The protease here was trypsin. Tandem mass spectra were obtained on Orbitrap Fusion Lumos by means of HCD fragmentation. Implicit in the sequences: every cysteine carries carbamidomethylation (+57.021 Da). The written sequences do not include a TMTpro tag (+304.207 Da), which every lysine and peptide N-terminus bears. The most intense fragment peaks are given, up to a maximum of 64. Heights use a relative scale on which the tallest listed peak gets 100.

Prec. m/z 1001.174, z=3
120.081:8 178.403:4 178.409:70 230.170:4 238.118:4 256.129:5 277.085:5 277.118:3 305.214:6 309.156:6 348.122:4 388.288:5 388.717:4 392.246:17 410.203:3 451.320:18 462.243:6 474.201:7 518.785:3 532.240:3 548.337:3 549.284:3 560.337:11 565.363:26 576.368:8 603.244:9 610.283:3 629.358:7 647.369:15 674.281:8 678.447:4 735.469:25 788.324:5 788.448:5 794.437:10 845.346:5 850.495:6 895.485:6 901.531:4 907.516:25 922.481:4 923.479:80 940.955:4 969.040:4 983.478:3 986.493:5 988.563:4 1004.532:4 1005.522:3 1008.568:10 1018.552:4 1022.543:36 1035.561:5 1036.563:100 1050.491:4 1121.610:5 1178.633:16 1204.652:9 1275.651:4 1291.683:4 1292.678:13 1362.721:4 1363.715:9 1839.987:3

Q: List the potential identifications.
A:
  SPASFEIPASAM(+15.99)EANGVDGDGLNK | 0.99

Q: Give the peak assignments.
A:
451.320 → y1
565.363 → y2
678.447 → y3
735.469 → y4
850.495 → y5
907.516 → y6
1022.543 → y7
1121.610 → y8
1178.633 → y9
1292.678 → y10
1363.715 → y11
983.478 → y17²⁺
392.246 → b1
560.337 → b3
647.369 → b4
794.437 → b5
923.479 → b6
1036.563 → b7
1204.652 → b9
1291.683 → b10
1362.721 → b11
548.337 → y2-NH3
1004.532 → y7-H2O
1005.522 → y7-NH3
1275.651 → y10-NH3
629.358 → b4-H2O
1018.552 → b7-H2O
895.485 → a6
1008.568 → a7
238.118 → int(PAS-H2O)
256.129 → int(PAS)
277.085 → int(M(+15.99)E)
277.118 → int(FE)
348.122 → int(AM(+15.99)E)
474.201 → int(PASAM(+15.99))
532.240 → int(PASFE)
603.244 → int(PASAM(+15.99)E)
120.081 → imm F
305.214 → cleaved tag

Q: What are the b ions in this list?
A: b1, b3, b4, b5, b6, b7, b9, b10 and b11.

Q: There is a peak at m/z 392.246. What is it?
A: Assignment for m/z 392.246: b1, i.e. the first residue (S), charge 1+.

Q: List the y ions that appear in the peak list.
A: y1, y2, y3, y4, y5, y6, y7, y8, y9, y10, y11 and y17.